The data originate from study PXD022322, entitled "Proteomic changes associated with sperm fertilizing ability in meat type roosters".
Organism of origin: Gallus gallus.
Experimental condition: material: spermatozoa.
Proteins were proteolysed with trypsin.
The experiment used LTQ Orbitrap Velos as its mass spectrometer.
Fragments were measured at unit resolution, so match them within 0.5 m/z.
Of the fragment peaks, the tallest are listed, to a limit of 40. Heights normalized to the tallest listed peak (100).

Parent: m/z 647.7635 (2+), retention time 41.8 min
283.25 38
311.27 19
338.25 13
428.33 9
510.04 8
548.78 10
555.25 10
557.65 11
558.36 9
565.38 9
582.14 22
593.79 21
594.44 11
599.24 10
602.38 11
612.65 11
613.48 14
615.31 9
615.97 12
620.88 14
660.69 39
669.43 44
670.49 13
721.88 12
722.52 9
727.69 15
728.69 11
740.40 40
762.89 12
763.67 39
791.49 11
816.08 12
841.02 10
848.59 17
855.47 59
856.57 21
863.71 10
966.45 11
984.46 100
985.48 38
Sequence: YFEDASDEYR (prob. 0.99)
Modified residues: none; Molecular formula: C57H75N13O22; Calculated mass: 1293.5150 Da; Precursor error: -1.9 ppm; Protein: Dynein axonemal intermediate chain 1 (DNAI1, A0A8V0Y1Q2); Residues: 317-326; Neutral mass: 1293.512 Da
Peak annotations: y2+ (338.25), y5+ (669.43), y6+ (740.40), y7+ (855.47), y7++ (428.33), y8+ (984.46), b2+ (311.27), b4+ (555.25), y8-H2O+ (966.45), a2+ (283.25), y5+ iso1 (670.49), y7+ iso1 (856.57), y8+ iso1 (985.48)